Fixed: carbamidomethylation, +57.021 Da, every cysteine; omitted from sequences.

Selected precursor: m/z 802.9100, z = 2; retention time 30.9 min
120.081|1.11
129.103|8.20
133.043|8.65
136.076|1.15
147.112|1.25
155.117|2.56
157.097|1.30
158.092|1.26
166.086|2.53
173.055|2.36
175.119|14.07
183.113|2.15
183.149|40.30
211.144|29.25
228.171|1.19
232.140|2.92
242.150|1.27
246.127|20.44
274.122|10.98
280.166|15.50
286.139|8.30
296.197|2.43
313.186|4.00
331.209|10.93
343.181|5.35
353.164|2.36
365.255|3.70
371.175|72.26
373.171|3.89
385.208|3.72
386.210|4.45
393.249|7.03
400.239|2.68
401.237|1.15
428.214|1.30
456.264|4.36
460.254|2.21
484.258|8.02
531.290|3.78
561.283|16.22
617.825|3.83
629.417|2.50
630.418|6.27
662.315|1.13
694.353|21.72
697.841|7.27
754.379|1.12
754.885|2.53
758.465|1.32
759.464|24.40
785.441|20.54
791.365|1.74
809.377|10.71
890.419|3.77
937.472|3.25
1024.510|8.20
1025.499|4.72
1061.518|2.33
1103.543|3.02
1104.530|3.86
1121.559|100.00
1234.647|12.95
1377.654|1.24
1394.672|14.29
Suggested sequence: PICLPSKN(+0.98)YAEVGR
Posterior probability: 0.99
Modified residues: deamidation on N8
Monoisotopic mass: 1603.8028 Da
Mass error: +1.6 ppm
Matched intensity: 79%
Bond coverage: 13 of 13
Protein: Haptoglobin-related protein (HPR, P00739)
Marked peaks: y10 (1121.559); b3 (371.175); a2 (183.149); b2 (211.144); y6 (694.353); int. IC-28 (246.127); y10^2 (561.283); y12 (1394.672); y1 (175.119); y11 (1234.647); int. IC (274.122); y3 (331.209); y7 (809.377); immonium C(cam) (133.043); int. EVG (286.139); int. VG-28 (129.103); y9 (1024.510); b4 (484.258); y12^2 (697.841); a3 (343.181); a4 (456.264); int. PSK (313.186); y10-17 (1104.530); y11^2 (617.825); y5 (531.290); y8 (937.472); y10-18 (1103.543); y2 (232.140); b3-18 (353.164); y4 (460.254); y7-18 (791.365); int. VG (157.097); int. PSKN(+0.98) (428.214); y1-17 (158.092); y12-17 (1377.654); immonium Y (136.076); int. PSKN(+0.98)YA (662.315); y13^2 (754.379)

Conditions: organism=Homo sapiens. Sample details: material: lung tissue; clinical group: lung squamous cell carcinoma tumor; method: label-free LC-MS/MS, Q Exactive, basic reversed-phase fractionation; fraction: bRPLC fraction 03. Ion dissociation was performed by HCD.